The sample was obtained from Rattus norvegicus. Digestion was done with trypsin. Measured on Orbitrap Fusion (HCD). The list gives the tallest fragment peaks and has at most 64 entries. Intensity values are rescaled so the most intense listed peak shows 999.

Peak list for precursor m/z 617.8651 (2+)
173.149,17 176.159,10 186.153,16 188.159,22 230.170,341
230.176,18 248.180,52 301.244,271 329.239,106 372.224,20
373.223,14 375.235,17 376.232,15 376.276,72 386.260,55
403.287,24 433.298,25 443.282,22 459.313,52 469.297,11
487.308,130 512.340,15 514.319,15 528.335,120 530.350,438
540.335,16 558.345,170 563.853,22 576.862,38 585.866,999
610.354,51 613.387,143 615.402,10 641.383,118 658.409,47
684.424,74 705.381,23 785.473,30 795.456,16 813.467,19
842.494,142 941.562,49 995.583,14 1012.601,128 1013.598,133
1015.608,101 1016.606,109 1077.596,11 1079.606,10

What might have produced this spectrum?
1. [+229.1629]-VGTAM[+15.9949]PGK[+229.1629]	near certain, 99%

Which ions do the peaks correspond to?
230.170: cleaved tag, 301.244: a1, 329.239: b1, 376.276: y1, 386.260: b2, 433.298: y2, 459.313: a3, 469.297: b3-H2O, 487.308: b3, 512.340: y3-H2O, 530.350: y3, 540.335: b4-H2O, 558.345: b4, 585.866: precursor-CH4SO²⁺, 613.387: y4-CH4SO, 641.383: b5-CH4SO, 684.424: y5-CH4SO, 705.381: b5, 785.473: y6-CH4SO, 795.456: b7-CH4SO, 842.494: y7-CH4SO

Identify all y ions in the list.
y1, y2 and y3.

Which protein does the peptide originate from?
1,4-alpha-glucan branching enzyme (Gbe1, A0A0G2JTB2), residues 663 to 670.

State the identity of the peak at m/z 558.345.
The peak at m/z 558.345 is b4: the first 4 residues (VGTA), charge 1+.